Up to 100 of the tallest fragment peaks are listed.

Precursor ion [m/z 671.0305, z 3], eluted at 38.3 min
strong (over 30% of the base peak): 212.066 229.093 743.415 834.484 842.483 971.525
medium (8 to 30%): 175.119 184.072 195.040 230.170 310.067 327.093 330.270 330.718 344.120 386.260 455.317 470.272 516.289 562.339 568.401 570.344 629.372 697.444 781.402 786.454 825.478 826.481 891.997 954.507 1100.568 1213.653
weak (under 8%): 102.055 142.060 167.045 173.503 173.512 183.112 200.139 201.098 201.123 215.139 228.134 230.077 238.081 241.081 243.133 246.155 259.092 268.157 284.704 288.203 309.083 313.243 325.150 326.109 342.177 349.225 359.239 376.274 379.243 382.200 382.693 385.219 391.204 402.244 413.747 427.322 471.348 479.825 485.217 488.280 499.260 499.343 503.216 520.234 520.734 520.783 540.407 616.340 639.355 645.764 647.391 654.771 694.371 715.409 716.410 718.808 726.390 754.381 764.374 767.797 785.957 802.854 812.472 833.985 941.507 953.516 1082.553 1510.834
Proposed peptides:
  NNDPK(tmt)LEEVNLNNIR	confident
Chemical formula: C82[13C]4H144N25[15N]O29 | Precursor error: -0.0 ppm | Backbone bonds with an ion: 13 of 14 | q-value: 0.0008 | Protein's organism: Homo sapiens | Order not shown by the fragments: none
Ion assignments: 102.055: imm E, 175.119: y1, 200.139: int. NL-CO, 201.098: a2, 212.066: b2-NH3, 215.139: int. LE-CO, 228.134: int. NL, 229.093: b2, 230.077: int. ND, 230.170: intact tag, 241.081: int. EE-H2O, 243.133: int. LE, 259.092: int. EE, 288.203: y2, 326.109: b3-H2O, 327.093: b3-NH3, 342.177: int. NLN, 344.120: b3, 385.219: y3-NH3, 391.204: b5-NH3²⁺, 402.244: y3, 427.322: int. PK(tmt)-CO, 455.317: int. PK(tmt), 471.348: int. K(tmt)L, 499.260: y4-NH3, 516.289: y4, 520.783: b7²⁺, 568.401: int. PK(tmt)L, 570.344: int. DPK(tmt), 629.372: y5, 697.444: int. PK(tmt)LE, 726.390: y6-NH3, 743.415: y6, 781.402: b5-NH3, 785.957: y11²⁺, 786.454: y11²⁺ iso1, 825.478: y12-H2O²⁺, 826.481: int. PK(tmt)LEE, 834.484: y12²⁺, 842.483: y7, 891.997: y13²⁺, 953.516: y8-H2O, 954.507: y8-NH3, 971.525: y8, 1082.553: y9-H2O, 1100.568: y9, 1213.653: y10

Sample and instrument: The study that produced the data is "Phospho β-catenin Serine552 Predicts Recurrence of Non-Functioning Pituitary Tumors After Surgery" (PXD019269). Sample species: Homo sapiens. The sample: material: pituitary tumour tissue; clinical group: non-functioning pituitary tumour; extract: TiO2 phosphopeptide enrichment; tmt channels: non-invasive/non-recurrent (126), invasive (127, 129), recurrent (130); fraction: bRPLC fraction 8. Digestion enzyme: trypsin. The fragmentation method was HCD, and the measurements were made on LTQ Orbitrap.